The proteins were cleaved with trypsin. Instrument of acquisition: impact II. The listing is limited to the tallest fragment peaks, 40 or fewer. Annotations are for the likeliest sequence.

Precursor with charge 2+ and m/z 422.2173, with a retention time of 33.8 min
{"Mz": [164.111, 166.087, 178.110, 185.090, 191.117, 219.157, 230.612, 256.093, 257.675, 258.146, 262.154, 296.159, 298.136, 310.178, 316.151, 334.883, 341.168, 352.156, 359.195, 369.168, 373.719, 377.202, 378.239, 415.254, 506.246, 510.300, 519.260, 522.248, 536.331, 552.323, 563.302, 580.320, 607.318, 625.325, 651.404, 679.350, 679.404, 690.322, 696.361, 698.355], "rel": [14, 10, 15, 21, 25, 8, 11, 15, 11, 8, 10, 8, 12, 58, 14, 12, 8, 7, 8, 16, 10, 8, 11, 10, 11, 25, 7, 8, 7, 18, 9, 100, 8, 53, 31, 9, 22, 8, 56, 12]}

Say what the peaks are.
310.178 is y2 +YK, 510.300 is y4 +SL, 625.325 is y5 +D, 696.361 is y6 +A, 607.318 is y5-18, 191.117 is a2, 316.151 is int DSL

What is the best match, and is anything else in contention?
FADSLYK 98%

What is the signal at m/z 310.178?
m/z 310.178: y2, the last 2 residues (YK), charge 1+.

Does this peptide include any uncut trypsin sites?
There are none.

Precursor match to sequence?
The calculated value is m/z 422.2160, and the resulting error is +3.1 ppm.

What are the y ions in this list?
y2, y4, y5 and y6.